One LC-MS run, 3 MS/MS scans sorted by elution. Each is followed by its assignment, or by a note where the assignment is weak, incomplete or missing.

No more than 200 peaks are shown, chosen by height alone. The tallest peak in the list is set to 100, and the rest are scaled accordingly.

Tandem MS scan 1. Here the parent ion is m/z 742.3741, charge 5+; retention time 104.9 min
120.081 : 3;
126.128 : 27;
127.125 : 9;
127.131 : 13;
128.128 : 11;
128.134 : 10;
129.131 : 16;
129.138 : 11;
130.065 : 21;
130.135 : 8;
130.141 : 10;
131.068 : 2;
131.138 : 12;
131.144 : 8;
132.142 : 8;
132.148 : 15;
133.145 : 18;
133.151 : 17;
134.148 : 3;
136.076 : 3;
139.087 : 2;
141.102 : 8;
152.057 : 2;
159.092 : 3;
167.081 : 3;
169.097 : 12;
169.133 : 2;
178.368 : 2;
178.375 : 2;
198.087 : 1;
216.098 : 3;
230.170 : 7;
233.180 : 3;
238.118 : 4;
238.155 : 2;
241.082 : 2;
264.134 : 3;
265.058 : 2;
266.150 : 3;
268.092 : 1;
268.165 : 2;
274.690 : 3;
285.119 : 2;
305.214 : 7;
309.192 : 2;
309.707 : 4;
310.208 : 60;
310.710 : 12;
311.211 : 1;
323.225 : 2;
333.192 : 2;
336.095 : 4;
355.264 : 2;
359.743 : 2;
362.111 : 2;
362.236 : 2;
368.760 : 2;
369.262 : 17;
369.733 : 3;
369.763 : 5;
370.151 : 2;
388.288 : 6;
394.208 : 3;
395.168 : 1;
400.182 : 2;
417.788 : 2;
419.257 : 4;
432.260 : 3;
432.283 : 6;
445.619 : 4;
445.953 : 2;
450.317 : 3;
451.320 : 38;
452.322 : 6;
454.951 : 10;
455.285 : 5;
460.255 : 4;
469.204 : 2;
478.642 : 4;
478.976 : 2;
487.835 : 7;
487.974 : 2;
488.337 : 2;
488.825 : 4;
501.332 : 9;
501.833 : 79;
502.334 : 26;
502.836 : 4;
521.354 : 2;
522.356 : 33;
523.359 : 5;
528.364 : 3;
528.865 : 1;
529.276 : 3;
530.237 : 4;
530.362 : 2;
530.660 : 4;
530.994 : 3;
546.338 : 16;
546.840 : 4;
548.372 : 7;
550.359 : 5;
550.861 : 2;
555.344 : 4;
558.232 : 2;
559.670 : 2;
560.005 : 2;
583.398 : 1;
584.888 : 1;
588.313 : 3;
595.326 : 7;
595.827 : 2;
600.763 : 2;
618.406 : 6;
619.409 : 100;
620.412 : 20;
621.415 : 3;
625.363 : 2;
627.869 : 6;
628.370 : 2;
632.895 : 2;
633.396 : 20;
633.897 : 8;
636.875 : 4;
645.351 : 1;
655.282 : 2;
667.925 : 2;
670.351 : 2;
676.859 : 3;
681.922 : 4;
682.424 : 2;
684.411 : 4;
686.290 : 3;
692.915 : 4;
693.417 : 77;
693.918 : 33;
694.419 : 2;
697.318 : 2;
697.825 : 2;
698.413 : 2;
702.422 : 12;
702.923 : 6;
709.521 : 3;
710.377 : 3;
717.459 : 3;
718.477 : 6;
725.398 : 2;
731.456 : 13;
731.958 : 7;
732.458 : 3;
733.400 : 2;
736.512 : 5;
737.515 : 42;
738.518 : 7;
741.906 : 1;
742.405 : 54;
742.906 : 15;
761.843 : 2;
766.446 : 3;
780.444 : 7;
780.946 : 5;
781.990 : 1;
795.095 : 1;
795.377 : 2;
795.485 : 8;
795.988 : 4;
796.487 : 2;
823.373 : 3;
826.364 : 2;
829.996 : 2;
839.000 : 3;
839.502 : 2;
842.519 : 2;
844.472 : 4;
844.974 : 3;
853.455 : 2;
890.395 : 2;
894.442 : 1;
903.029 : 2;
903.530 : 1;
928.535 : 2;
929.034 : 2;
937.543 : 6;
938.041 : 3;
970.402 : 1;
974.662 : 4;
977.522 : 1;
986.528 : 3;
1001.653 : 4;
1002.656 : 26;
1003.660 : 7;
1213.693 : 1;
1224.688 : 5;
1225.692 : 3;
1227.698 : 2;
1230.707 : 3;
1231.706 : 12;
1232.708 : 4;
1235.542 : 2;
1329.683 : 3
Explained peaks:
* 451.320 = y1 +K(+304.21)
* 522.356 = y2 +A
* 619.409 = y3 +P
* 310.208 = y3^2+
* 718.477 = y4 +V
* 359.743 = y4^2+
* 737.515 = b1 +(+304.21)-K(+304.21)
* 369.262 = b1^2+
* 417.788 = b2^2+ +P
* 1002.656 = b4 +PA
* 501.833 = b4^2+
* 550.359 = b5^2+ +P
* 780.444 = b9^2+
* 844.472 = b10^2+ +Q
* 633.396 = b7-98^2+
* 681.922 = b8-98^2+
* 731.456 = b9-98^2+
* 795.485 = b10-98^2+
* 839.000 = b11-98^2+
* 903.029 = b12-98^2+
* 986.528 = b13-98^2+
* 709.521 = a1
* 974.662 = a4
* 141.102 = int PA-28
* 169.097 = int PA
* 198.087 = int QS-18
* 216.098 = int QS
* 265.058 = int PS(+79.97)
* 266.150 = int PPA
* 268.165 = int PAV
* 336.095 = int S(+79.97)PA
* 362.111 = int PPS(+79.97)
* 400.182 = int PSTN
* 460.255 = int PPAPP
* 558.232 = int PPS(+79.97)PV
* 686.290 = int PPS(+79.97)PVQ
* 159.092 = imm. W
* 305.214 = tag ion
* 126.128 = reporter ion
* 127.125 = reporter ion
* 127.131 = reporter ion
* 128.128 = reporter ion
* 128.134 = reporter ion
* 129.131 = reporter ion
* 129.138 = reporter ion
* 130.135 = reporter ion
* 130.141 = reporter ion
* 131.138 = reporter ion
* 131.144 = reporter ion
* 132.142 = reporter ion
* 132.148 = reporter ion
* 133.145 = reporter ion
* 133.151 = reporter ion
* 134.148 = reporter ion
* 310.710 = y3^2+ isotope
* 311.211 = y3^2+ 2nd isotope
* 369.763 = b1^2+ isotope
* 452.322 = y1 isotope
* 502.334 = b4^2+ isotope
* 502.836 = b4^2+ 2nd isotope
* 523.359 = y2 isotope
* 550.861 = b5^2+ isotope
* 620.412 = y3 isotope
* 621.415 = y3 2nd isotope
* 633.897 = b7-98^2+ isotope
* 682.424 = b8-98^2+ isotope
* 731.958 = b9-98^2+ isotope
* 732.458 = b9-98^2+ 2nd isotope
* 738.518 = b1 isotope
* 780.946 = b9^2+ isotope
* 795.988 = b10-98^2+ isotope
* 796.487 = b10-98^2+ 2nd isotope
* 839.502 = b11-98^2+ isotope
* 844.974 = b10^2+ isotope
* 903.530 = b12-98^2+ isotope
* 1003.660 = b4 isotope
Candidate: (+304.21)-K(+304.21)PPAPPS(+79.97)PVQSQS(+79.97)PSTNWS(+79.97)PAVPAK(+304.21) (confidence 80%); other (confidence 20%)

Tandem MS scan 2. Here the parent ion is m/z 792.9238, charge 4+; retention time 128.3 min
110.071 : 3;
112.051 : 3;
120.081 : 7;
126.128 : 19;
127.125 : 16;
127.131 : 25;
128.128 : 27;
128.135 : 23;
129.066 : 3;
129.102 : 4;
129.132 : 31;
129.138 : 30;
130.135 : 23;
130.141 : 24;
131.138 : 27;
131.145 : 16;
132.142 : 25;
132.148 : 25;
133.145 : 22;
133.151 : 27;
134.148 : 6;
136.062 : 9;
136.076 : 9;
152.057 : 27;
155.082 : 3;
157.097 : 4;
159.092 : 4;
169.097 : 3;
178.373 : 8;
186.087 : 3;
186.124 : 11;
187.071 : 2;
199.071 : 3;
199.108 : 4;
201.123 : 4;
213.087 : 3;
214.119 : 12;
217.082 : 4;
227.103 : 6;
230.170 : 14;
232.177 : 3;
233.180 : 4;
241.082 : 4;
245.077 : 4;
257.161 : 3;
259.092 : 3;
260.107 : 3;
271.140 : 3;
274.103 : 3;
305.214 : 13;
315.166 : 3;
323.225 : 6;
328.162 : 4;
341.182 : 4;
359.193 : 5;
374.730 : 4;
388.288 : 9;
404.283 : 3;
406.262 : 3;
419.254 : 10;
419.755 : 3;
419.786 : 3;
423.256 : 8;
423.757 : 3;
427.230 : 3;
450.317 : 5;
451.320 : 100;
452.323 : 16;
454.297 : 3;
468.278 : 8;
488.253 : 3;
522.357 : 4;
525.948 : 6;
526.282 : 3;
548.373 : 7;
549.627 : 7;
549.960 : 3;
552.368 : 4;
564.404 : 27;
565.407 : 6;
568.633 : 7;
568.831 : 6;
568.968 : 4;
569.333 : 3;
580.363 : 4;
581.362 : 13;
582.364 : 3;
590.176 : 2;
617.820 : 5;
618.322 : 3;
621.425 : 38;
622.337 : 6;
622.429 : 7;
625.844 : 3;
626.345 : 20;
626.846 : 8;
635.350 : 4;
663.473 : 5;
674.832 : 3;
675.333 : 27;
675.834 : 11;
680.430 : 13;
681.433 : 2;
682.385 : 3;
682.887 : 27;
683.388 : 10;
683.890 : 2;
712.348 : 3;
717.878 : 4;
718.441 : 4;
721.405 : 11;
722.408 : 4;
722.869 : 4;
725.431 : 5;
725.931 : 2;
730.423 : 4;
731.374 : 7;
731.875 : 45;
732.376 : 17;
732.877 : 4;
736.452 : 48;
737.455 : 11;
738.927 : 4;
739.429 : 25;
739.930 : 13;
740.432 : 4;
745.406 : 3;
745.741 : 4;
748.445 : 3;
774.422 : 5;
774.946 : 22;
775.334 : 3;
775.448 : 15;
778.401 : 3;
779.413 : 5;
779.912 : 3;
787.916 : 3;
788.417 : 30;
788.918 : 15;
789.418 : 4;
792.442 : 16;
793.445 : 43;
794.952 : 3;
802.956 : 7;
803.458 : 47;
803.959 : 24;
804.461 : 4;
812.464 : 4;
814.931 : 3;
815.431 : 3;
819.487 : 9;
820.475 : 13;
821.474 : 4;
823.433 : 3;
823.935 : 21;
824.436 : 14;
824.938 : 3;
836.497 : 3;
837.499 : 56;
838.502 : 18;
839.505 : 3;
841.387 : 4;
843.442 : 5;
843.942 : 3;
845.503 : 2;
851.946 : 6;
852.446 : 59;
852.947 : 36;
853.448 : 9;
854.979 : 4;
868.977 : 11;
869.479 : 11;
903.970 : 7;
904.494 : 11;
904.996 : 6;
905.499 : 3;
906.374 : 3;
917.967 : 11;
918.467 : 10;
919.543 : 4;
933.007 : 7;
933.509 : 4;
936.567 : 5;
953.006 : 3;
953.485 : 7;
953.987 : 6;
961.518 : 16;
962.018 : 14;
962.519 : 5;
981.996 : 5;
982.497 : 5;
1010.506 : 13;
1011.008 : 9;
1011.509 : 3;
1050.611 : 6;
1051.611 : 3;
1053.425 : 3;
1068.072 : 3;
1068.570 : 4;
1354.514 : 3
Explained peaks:
* 451.320 = y1 +K(+304.21)
* 564.404 = y2 +I
* 621.425 = y3 +G
* 736.452 = y4 +N(+0.98)
* 837.499 = y5 +T
* 419.254 = y5^2+
* 936.567 = y6 +V
* 1050.611 = y7 +N
* 406.262 = b1 +(+304.21)-T
* 419.786 = b2^2+ +K(+304.21)
* 617.820 = b5^2+ +S(+79.97)ND
* 675.333 = b6^2+ +D
* 731.875 = b7^2+ +L
* 788.417 = b8^2+ +L
* 823.935 = b9^2+ +A
* 852.446 = b10^2+ +G
* 917.967 = b11^2+ +M
* 953.485 = b12^2+ +A
* 981.996 = b13^2+ +G
* 1010.506 = b14^2+ +G
* 718.441 = y4-18
* 819.487 = y5-18
* 820.475 = y5-17
* 919.543 = y6-17
* 454.297 = b3-98^2+
* 568.831 = b5-98^2+
* 626.345 = b6-98^2+
* 682.887 = b7-98^2+
* 722.869 = b7-18^2+
* 739.429 = b8-98^2+
* 779.413 = b8-18^2+
* 774.946 = b9-98^2+
* 814.931 = b9-18^2+
* 803.458 = b10-98^2+
* 843.442 = b10-18^2+
* 868.977 = b11-98^2+
* 904.494 = b12-98^2+
* 933.007 = b13-98^2+
* 961.518 = b14-98^2+
* 1068.072 = b16-98^2+
* 129.066 = int AG
* 129.102 = int GV-28
* 157.097 = int GV
* 186.087 = int AGG
* 186.124 = int VN-28
* 199.071 = int TN(+0.98)-18
* 201.123 = int VT
* 214.119 = int VN
* 217.082 = int TN(+0.98)
* 260.107 = int AGM
* 271.140 = int GVN
* 274.103 = int TN(+0.98)G
* 315.166 = int NVT
* 328.162 = int GGVN
* 305.214 = tag ion
* 126.128 = reporter ion
* 127.125 = reporter ion
* 127.131 = reporter ion
* 128.128 = reporter ion
* 128.135 = reporter ion
* 129.132 = reporter ion
* 129.138 = reporter ion
* 130.135 = reporter ion
* 130.141 = reporter ion
* 131.138 = reporter ion
* 131.145 = reporter ion
* 132.142 = reporter ion
* 132.148 = reporter ion
* 133.145 = reporter ion
* 133.151 = reporter ion
* 134.148 = reporter ion
* 419.755 = y5^2+ isotope
* 452.323 = y1 isotope
* 565.407 = y2 isotope
* 569.333 = b5-98^2+ isotope
* 618.322 = b5^2+ isotope
* 622.429 = y3 isotope
* 626.846 = b6-98^2+ isotope
* 675.834 = b6^2+ isotope
* 683.388 = b7-98^2+ isotope
* 683.890 = b7-98^2+ 2nd isotope
* 732.376 = b7^2+ isotope
* 732.877 = b7^2+ 2nd isotope
* 737.455 = y4 isotope
* 739.930 = b8-98^2+ isotope
* 740.432 = b8-98^2+ 2nd isotope
* 775.448 = b9-98^2+ isotope
* 779.912 = b8-18^2+ isotope
* 788.918 = b8^2+ isotope
* 789.418 = b8^2+ 2nd isotope
* 803.959 = b10-98^2+ isotope
* 804.461 = b10-98^2+ 2nd isotope
* 815.431 = b9-18^2+ isotope
* 821.474 = y5-17 isotope
* 824.436 = b9^2+ isotope
* 824.938 = b9^2+ 2nd isotope
* 838.502 = y5 isotope
* 839.505 = y5 2nd isotope
* 843.942 = b10-18^2+ isotope
* 852.947 = b10^2+ isotope
* 853.448 = b10^2+ 2nd isotope
* 869.479 = b11-98^2+ isotope
* 904.996 = b12-98^2+ isotope
* 905.499 = b12-98^2+ 2nd isotope
* 918.467 = b11^2+ isotope
* 933.509 = b13-98^2+ isotope
* 953.987 = b12^2+ isotope
* 962.018 = b14-98^2+ isotope
* 962.519 = b14-98^2+ 2nd isotope
* 982.497 = b13^2+ isotope
* 1011.008 = b14^2+ isotope
* 1011.509 = b14^2+ 2nd isotope
* 1051.611 = y7 isotope
* 1068.570 = b16-98^2+ isotope
Candidate: (+304.21)-TK(+304.21)S(+79.97)NDDLLAGMAGGVNVTN(+0.98)GIK(+304.21) (confidence 90%)

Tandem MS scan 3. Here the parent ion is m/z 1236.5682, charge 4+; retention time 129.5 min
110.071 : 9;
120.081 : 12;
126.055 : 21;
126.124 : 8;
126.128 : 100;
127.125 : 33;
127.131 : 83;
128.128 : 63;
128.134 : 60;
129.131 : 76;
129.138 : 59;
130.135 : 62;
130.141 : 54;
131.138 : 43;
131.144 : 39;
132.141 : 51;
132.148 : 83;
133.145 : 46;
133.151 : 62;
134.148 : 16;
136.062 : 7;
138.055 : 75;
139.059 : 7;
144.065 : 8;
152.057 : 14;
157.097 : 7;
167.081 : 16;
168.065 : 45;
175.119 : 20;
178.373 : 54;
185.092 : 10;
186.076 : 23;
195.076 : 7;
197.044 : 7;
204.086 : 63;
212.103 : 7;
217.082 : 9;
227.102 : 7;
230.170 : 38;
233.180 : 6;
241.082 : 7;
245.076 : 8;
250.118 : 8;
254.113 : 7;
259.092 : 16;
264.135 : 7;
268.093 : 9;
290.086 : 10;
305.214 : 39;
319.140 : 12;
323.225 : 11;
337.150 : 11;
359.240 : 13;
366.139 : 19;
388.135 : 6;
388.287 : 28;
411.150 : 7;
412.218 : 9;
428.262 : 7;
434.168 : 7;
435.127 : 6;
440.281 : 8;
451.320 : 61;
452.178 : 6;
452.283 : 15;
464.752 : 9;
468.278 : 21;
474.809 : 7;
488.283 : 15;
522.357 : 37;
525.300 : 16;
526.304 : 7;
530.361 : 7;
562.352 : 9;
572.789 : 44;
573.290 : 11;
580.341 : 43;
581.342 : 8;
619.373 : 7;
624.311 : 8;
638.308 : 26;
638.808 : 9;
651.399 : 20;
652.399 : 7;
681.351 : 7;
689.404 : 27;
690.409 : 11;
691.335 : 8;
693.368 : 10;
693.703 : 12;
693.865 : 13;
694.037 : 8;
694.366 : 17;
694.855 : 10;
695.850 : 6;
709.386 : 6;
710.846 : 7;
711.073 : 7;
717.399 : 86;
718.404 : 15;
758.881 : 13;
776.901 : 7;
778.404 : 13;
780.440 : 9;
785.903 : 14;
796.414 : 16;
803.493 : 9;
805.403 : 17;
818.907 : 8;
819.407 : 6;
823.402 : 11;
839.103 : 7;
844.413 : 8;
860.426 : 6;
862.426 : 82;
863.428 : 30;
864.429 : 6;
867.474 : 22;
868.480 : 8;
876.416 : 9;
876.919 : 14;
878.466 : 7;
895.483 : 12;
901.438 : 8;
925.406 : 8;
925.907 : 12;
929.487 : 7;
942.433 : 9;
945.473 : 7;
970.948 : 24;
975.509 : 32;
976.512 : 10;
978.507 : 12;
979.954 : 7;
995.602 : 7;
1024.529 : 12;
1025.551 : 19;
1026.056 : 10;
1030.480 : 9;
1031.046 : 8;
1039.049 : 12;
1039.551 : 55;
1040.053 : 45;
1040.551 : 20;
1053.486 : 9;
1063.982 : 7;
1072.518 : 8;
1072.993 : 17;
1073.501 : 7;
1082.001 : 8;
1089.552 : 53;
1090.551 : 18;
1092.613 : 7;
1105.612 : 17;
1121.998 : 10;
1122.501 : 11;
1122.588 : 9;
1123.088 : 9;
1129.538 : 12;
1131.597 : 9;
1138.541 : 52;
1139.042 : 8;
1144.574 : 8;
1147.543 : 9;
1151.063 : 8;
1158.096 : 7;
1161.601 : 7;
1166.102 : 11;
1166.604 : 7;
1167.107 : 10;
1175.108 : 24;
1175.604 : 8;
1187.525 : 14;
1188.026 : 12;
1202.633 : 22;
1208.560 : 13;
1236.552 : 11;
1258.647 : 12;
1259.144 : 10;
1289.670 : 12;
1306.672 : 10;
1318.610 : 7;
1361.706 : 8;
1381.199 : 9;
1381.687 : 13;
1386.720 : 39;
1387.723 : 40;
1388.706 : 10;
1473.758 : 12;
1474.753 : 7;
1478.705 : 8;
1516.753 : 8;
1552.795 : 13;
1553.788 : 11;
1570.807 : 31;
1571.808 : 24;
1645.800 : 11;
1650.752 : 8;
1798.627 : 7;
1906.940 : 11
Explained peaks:
* 175.119 = y1 +R
* 359.240 = y3 +AI
* 488.283 = y4 +E
* 805.403 = y7 +STE
* 862.426 = y8 +G
* 975.509 = y9 +L
* 1089.552 = y10 +N
* 1202.633 = y11 +L
* 1289.670 = y12 +S
* 1386.720 = y13 +P
* 693.865 = y13^2+
* 1473.758 = y14 +S
* 1570.807 = y15 +P
* 785.903 = y15^2+
* 876.416 = y16^2+ +T(+79.97)
* 452.283 = b1 +(+304.21)-F
* 580.341 = b2 +Q
* 717.399 = b3 +H
* 464.752 = b5^2+ +PN
* 1144.574 = b7 +TD
* 572.789 = b7^2+
* 638.308 = b8^2+ +M
* 1388.706 = b9 +L
* 694.855 = b9^2+
* 1516.753 = b10 +Q
* 758.881 = b10^2+
* 1645.800 = b11 +E
* 823.402 = b11^2+
* 1039.551 = b12^2+ +K(+304.21)
* 693.368 = b12^3+
* 1131.597 = b14^2+ +PS
* 1175.108 = b15^2+ +S
* 844.413 = y8-18
* 1072.518 = y10-17
* 1552.795 = y15-18
* 776.901 = y15-18^2+
* 1031.046 = b12-17^2+
* 1122.588 = b14-18^2+
* 1166.102 = b15-18^2+
* 1306.672 = b18-98^2+
* 689.404 = a3
* 157.097 = int PS-28
* 167.081 = int PS-18
* 185.092 = int PS
* 212.103 = int PN
* 217.082 = int TD
* 241.082 = int EE-18
* 259.092 = int EE
* 412.218 = int PSLN
* 525.300 = int PSLNL
* 530.361 = int K(+304.21)P
* 562.352 = int EK(+304.21)
* 690.409 = int QEK(+304.21)
* 803.493 = int LQEK(+304.21)
* 110.071 = imm. H
* 120.081 = imm. F
* 305.214 = tag ion
* 126.124 = reporter ion
* 126.128 = reporter ion
* 127.125 = reporter ion
* 127.131 = reporter ion
* 128.128 = reporter ion
* 128.134 = reporter ion
* 129.131 = reporter ion
* 129.138 = reporter ion
* 130.135 = reporter ion
* 130.141 = reporter ion
* 131.138 = reporter ion
* 131.144 = reporter ion
* 132.141 = reporter ion
* 132.148 = reporter ion
* 133.145 = reporter ion
* 133.151 = reporter ion
* 134.148 = reporter ion
* 526.304 = int PSLNL isotope
* 573.290 = b7^2+ isotope
* 581.342 = b2 isotope
* 638.808 = b8^2+ isotope
* 693.703 = b12^3+ isotope
* 694.037 = b12^3+ 2nd isotope
* 694.366 = b12^3+ 3rd isotope
* 718.404 = b3 isotope
* 863.428 = y8 isotope
* 864.429 = y8 2nd isotope
* 876.919 = y16^2+ isotope
* 976.512 = y9 isotope
* 1040.053 = b12^2+ isotope
* 1040.551 = b12^2+ 2nd isotope
* 1090.551 = y10 isotope
* 1123.088 = b14-18^2+ isotope
* 1166.604 = b15-18^2+ isotope
* 1167.107 = b15-18^2+ 2nd isotope
* 1175.604 = b15^2+ isotope
* 1387.723 = y13 isotope
* 1474.753 = y14 isotope
* 1553.788 = y15-18 isotope
* 1571.808 = y15 isotope
Candidate: (+304.21)-FQHPNTDMLQEK(+304.21)PSSPS(+79.97)PMPS(+79.97)ST(+79.97)PSPSLNLGSTEEAIR (confidence 25%); (+304.21)-FQHPNTDMLQEK(+304.21)PSS(+79.97)PSPMPS(+79.97)ST(+79.97)PSPSLNLGSTEEAIR (confidence 20%); (+304.21)-FQHPNTDMLQEK(+304.21)PSSPS(+79.97)PMPSS(+79.97)T(+79.97)PSPSLNLGSTEEAIR (confidence 15%); (+304.21)-FQHPNTDMLQEK(+304.21)PSS(+79.97)PSPMPSS(+79.97)T(+79.97)PSPSLNLGSTEEAIR (confidence 10%); other (confidence 30%)
The peaks do not settle the modification site.

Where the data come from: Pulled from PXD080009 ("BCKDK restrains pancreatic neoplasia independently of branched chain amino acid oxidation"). Species: Mus musculus. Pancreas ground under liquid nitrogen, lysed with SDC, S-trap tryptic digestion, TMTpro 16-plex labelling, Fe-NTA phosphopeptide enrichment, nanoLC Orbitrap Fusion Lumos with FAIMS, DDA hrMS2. Sample conditions: material: pancreas tissue; extract: phosphopeptide enrichment (Fe-NTA). Proteolysis was carried out with trypsin. Instrument: Orbitrap Fusion Lumos (fragmentation by HCD).